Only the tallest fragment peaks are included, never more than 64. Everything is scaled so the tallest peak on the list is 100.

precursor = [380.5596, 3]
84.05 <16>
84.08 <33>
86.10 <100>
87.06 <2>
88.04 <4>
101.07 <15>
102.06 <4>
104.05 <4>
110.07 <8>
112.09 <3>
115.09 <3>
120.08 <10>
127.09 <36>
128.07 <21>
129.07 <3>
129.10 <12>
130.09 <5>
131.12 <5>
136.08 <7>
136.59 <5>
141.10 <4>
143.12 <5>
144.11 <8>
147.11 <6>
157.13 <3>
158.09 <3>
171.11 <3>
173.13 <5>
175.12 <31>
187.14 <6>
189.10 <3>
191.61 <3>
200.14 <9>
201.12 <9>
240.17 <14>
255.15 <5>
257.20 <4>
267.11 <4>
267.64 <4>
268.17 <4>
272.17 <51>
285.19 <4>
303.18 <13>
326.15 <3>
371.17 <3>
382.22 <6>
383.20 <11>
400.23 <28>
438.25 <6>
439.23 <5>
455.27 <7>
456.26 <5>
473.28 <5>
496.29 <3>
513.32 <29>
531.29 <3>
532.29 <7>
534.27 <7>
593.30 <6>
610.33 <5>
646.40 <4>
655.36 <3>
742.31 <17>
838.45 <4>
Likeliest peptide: (+43.01)-RTVINPLQR
Confidence: 0.85
Other candidates: none of these (prob. 0.15)
Modifications: carbamylation on the N-terminus; Chemical formula: C48H86N18O14; Theoretical neutral mass: 1138.6571 Da; Precursor mass error: -0.1 ppm; Cleavages seen: 4 of 8; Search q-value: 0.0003; Measured neutral mass: 1138.657 Da
What each peak is:
84.05 <16> [Imm-Q-NH3]
84.08 <33> [unassigned]
86.10 <100> [Imm-L/I]
87.06 <2> [Imm-N]
88.04 <4> [unassigned]
101.07 <15> [Imm-Q]
102.06 <4> [unassigned]
104.05 <4> [unassigned]
110.07 <8> [unassigned]
112.09 <3> [Imm-R-NH3]
115.09 <3> [unassigned]
120.08 <10> [unassigned]
127.09 <36> [unassigned]
128.07 <21> [unassigned]
129.07 <3> [unassigned]
129.10 <12> [unassigned]
130.09 <5> [unassigned]
131.12 <5> [unassigned]
136.08 <7> [unassigned]
136.59 <5> [unassigned]
141.10 <4> [unassigned]
143.12 <5> [unassigned]
144.11 <8> [unassigned]
147.11 <6> [unassigned]
157.13 <3> [unassigned]
158.09 <3> [y1-NH3]
171.11 <3> [unassigned]
173.13 <5> [unassigned]
175.12 <31> [y1]
187.14 <6> [unassigned]
189.10 <3> [unassigned]
191.61 <3> [b3-H2O²⁺]
200.14 <9> [unassigned]
201.12 <9> [unassigned]
240.17 <14> [unassigned]
255.15 <5> [unassigned]
257.20 <4> [unassigned]
267.11 <4> [unassigned]
267.64 <4> [unassigned]
268.17 <4> [unassigned]
272.17 <51> [unassigned]
285.19 <4> [unassigned]
303.18 <13> [y2]
326.15 <3> [unassigned]
371.17 <3> [unassigned]
382.22 <6> [b3-H2O]
383.20 <11> [b3-NH3]
400.23 <28> [b3]
438.25 <6> [unassigned]
439.23 <5> [unassigned]
455.27 <7> [unassigned]
456.26 <5> [unassigned]
473.28 <5> [unassigned]
496.29 <3> [b4-NH3]
513.32 <29> [b4]
531.29 <3> [unassigned]
532.29 <7> [unassigned]
534.27 <7> [unassigned]
593.30 <6> [unassigned]
610.33 <5> [b5-NH3]
646.40 <4> [unassigned]
655.36 <3> [unassigned]
742.31 <17> [unassigned]
838.45 <4> [unassigned]

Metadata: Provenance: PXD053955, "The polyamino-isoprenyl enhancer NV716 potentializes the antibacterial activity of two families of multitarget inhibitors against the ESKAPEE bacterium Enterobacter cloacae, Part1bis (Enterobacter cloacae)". The biological source of the sample is Enterobacter cloacae. The sample: strain: ATCC 23355; material: cell lysate; extract: streptavidin enrichment of click-labelled proteins. Digestion: trypsin. The instrument in this experiment was Q Exactive Plus. Charge deconvolution was applied to those fragments whose charge was readable.